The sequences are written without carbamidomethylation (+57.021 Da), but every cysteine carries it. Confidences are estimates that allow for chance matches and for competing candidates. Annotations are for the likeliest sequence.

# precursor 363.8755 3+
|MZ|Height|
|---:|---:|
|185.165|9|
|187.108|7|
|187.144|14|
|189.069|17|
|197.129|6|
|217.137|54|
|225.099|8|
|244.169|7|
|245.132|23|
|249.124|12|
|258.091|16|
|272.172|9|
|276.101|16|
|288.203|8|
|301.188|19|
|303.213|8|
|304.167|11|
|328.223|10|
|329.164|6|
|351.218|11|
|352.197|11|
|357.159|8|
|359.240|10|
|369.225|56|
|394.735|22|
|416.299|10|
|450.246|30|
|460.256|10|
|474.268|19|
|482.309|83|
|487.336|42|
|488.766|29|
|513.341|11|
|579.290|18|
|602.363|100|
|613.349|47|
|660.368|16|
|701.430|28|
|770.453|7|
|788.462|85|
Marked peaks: 303.213 = y2 | 416.299 = y3 | 487.336 = y4 | 244.169 = y4 2+ | 602.363 = y5 | 701.430 = y6 | 351.218 = y6 2+ | 788.462 = y7 | 394.735 = y7 2+ | 460.256 = y8 2+ | 488.766 = y9 2+ | 770.453 = y7-H2O | 258.091 = int. GMS-H2O | 276.101 = int. GMS
Suggested sequence: IGMSVN[+0.9840]AIRK
ID confidence: 99%
Modified residues: deamidation on N6
Formula: C46H84N14O14S
Calculated mass: 1088.6012 Da
Error: +3.2 ppm
Share of listed intensity explained: 43%
Bonds covered: 8 of 9
Residues whose order the peaks leave open: R9-K10

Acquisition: The sample analysed here came from Homo sapiens. Experimental condition: run type: fraction series; material: cell lysate tryptic digest; method: 2D SCX-RP UHPLC-MS/MS, long gradients; fraction: SCX 50 mM salt step. Digest: trypsin. The spectra were recorded with HCD fragmentation.